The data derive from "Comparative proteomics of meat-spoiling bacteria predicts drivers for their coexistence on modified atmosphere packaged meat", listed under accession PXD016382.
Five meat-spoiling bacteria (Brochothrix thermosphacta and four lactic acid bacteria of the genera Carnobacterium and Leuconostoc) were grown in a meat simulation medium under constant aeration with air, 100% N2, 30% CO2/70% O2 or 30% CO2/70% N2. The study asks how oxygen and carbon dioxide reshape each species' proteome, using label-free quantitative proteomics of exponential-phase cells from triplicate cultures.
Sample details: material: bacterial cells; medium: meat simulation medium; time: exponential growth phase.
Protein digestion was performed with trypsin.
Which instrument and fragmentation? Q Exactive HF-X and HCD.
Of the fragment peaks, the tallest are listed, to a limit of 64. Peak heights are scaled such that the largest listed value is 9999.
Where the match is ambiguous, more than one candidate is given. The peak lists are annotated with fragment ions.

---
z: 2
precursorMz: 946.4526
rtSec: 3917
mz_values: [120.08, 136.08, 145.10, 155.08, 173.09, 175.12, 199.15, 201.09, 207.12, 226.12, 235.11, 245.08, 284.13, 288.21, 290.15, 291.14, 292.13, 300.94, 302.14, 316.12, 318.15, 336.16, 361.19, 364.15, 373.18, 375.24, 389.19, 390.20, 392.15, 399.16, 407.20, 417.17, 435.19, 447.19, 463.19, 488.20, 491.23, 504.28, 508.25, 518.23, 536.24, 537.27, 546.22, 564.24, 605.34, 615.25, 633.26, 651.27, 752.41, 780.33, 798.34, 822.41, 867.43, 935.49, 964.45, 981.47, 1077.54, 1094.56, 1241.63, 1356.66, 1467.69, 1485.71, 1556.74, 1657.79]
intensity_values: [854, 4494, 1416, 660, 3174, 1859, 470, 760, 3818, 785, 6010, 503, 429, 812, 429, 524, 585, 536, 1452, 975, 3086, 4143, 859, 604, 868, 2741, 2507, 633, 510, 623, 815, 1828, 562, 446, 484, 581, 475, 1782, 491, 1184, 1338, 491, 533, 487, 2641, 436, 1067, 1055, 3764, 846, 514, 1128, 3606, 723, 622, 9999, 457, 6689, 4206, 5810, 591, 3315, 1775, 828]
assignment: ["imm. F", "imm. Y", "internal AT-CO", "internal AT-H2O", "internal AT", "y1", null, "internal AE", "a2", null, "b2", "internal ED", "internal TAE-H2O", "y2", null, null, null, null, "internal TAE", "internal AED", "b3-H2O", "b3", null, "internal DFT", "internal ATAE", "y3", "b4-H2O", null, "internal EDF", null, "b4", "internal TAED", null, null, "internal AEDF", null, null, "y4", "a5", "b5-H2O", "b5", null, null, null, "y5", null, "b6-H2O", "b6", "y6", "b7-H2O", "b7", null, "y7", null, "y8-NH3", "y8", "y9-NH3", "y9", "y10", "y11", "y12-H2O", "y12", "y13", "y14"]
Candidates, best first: {"YATAEDFLNDFTESLR": "firm"}
Theoretical neutral mass: 1890.8636 Da
Explained intensity: 90%
Cleavages seen: 14 of 15
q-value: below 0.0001
Precursor neutral mass: 1890.891 Da
Stretches of unproven order: Y1-A2